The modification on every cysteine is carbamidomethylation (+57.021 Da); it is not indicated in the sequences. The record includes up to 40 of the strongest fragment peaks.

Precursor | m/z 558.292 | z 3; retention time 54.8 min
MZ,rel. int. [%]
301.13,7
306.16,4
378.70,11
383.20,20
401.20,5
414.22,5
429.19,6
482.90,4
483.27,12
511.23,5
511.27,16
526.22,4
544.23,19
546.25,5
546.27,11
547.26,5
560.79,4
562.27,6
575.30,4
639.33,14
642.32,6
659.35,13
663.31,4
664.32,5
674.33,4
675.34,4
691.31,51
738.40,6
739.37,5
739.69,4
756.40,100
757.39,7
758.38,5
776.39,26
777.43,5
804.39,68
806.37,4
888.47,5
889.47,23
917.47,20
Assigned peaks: 383.20 [y3] | 546.27 [y4] | 659.35 [y5] | 756.40 [y6] | 378.70 [y6(2+)] | 544.23 [b4] | 691.31 [b5] | 804.39 [b6] | 917.47 [b7] | 642.32 [y5-NH3] | 739.37 [y6-NH3] | 483.27 [y8-NH3(2+)] | 663.31 [a5] | 776.39 [a6] | 301.13 [int(YH)] | 429.19 [int(YHQ)] | 511.27 [int(PIYH)] | 562.27 [int(REEF)] | 639.33 [int(PIYHQ)]
Candidate: EREEFLIPIYHQV
ID confidence: high, 99%
Modified residues: none; Formula: C78H117N19O22; Explained intensity: 78%; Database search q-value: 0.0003; Source protein: Acetyl-CoA carboxylase 1 (ACACA, Q13085); Specificity: one end was not made by the enzyme; Residues the ladder does not order: E1-E4, H11-V13

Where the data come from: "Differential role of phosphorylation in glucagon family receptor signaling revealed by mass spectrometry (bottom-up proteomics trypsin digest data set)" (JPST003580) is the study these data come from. Sample organism: Homo sapiens. Sample conditions: strain: FreeStyle 293-F; material: cells; treatment: vehicle (DMSO); time: 10 min. For digestion, trypsin was used.